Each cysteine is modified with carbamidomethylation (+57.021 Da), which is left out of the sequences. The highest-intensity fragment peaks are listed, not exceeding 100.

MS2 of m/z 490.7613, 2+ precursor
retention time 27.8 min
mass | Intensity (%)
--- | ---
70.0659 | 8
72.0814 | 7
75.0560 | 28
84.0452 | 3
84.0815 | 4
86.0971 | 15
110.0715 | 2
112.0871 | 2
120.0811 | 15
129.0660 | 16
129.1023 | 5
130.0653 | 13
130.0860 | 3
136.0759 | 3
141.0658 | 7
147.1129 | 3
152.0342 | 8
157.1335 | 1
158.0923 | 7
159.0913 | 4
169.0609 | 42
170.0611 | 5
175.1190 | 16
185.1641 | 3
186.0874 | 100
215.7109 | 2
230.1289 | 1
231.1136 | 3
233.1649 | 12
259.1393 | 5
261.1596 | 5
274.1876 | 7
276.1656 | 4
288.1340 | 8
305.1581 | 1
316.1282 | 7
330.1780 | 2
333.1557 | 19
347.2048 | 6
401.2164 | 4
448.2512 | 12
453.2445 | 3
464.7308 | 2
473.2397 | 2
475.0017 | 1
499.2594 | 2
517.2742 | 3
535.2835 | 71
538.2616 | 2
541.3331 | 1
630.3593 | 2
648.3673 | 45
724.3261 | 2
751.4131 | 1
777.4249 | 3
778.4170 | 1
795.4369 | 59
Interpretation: GQFLSTATR
Match confidence: 99%
PTMs: none
Monoisotopic mass: 979.5087 Da
Explained intensity: 74%
Bonds covered: 7 of 8
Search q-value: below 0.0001
Protein: GTP cyclohydrolase 1 (folE2, Q0RBH4)
Residues: 163-171
Protein's organism: Frankia alni
Assignments:
186.0874 b2
535.2835 y5
795.4369 y7
648.3673 y6
169.0609 b2-NH3
333.1557 b3
175.1190 y1
86.0971 L/I immonium
120.0811 F immonium
448.2512 y4
233.1649 FL-CO internal
316.1282 b3-NH3
158.0923 a2
347.2048 y3
259.1393 y2-NH3
261.1596 FL internal
276.1656 y2
453.2445 y8-H2O++
777.4249 y7-H2O
84.0452 Q-NH3 immonium
517.2742 y5-H2O
630.3593 y6-H2O
330.1780 y3-NH3
112.0871 R-NH3 immonium
778.4170 y7-NH3
305.1581 a3

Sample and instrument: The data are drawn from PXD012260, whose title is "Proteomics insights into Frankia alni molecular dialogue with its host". Sample organism: Frankia alni ACN14a. Conditions of this sample: strain: ACN14a. The sample was digested using trypsin. MS/MS acquired on Q Exactive.